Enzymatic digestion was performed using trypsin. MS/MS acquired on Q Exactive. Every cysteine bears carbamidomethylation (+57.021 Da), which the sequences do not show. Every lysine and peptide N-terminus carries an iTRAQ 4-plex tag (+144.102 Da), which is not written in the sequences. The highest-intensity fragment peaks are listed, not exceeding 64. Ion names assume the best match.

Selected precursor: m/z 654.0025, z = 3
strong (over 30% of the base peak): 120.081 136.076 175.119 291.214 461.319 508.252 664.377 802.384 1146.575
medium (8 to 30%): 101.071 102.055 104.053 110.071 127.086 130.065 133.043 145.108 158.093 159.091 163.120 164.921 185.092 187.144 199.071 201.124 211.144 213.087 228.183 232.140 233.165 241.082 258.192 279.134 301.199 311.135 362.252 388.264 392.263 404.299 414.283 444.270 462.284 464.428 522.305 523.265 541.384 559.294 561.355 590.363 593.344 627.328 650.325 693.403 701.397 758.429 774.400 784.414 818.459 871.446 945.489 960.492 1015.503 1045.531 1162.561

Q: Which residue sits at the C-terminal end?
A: Lysine, K.

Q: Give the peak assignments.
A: 291.214 y1 +K, 404.299 y2 +L, 461.319 y3 +G, 590.363 y4 +E, 1045.531 y8, 523.265 y8++, 232.140 b1 +S, 508.252 b3 +FE, 802.384 b5 +FF, 701.397 y5-H2O, 102.055 immonium E, 120.081 immonium F, 145.108 tag ion

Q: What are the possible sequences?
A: SFEFFLPDNEEGLK, near certain

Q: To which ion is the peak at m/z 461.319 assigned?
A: At m/z 461.319: y3, corresponding to the last 3 residues (GLK), charge 1+.

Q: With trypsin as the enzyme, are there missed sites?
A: No missed cleavages.

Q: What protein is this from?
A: 6-phosphofructo-2-kinase/fructose-2,6-bisphosphatase 4 (Pfkfb4, Q6DTY7), residues 88 to 101.